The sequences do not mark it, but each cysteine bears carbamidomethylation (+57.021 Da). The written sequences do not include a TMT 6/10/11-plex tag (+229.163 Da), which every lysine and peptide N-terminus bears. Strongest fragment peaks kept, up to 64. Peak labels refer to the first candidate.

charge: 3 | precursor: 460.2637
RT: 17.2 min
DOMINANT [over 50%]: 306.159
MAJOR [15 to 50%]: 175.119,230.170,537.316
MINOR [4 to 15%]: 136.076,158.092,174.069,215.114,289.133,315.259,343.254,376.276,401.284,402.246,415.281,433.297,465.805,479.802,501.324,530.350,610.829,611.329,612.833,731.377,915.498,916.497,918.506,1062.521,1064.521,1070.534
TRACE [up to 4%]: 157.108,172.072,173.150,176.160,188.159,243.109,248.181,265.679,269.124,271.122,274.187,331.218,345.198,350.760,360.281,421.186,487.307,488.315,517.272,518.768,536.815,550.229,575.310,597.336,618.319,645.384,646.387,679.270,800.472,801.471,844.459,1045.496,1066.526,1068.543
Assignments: 157.108 [y1-H2O] | 158.092 [y1-NH3] | 175.119 [y1] | 230.170 [tag ion] | 289.133 [y2-NH3] | 306.159 [y2] | 315.259 [a1] | 343.254 [b1] | 350.760 [b2 2+] | 415.281 [b3 2+] | 421.186 [y3] | 479.802 [b4 2+] | 487.307 [KE internal] | 518.768 [y6 2+] | 537.316 [b5 2+] | 550.229 [y4] | 679.270 [y5] | 731.377 [KEED internal]
Assignment: IKEEDMR (confident, 99%)
Mods: only the fixed ones
Chemical formula: C53[13C]8H105N13[15N]2O18S
Calculated monoisotopic mass: 1377.7692 Da
Share of listed intensity explained: 59%
Bond coverage: 6 of 6
Residues whose order the peaks leave open: none

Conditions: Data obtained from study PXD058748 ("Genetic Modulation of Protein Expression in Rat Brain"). The sample derives from Rattus norvegicus. Recorded for this sample: material: whole brain. The enzyme used for digestion was trypsin. Acquired on Orbitrap Fusion with HCD.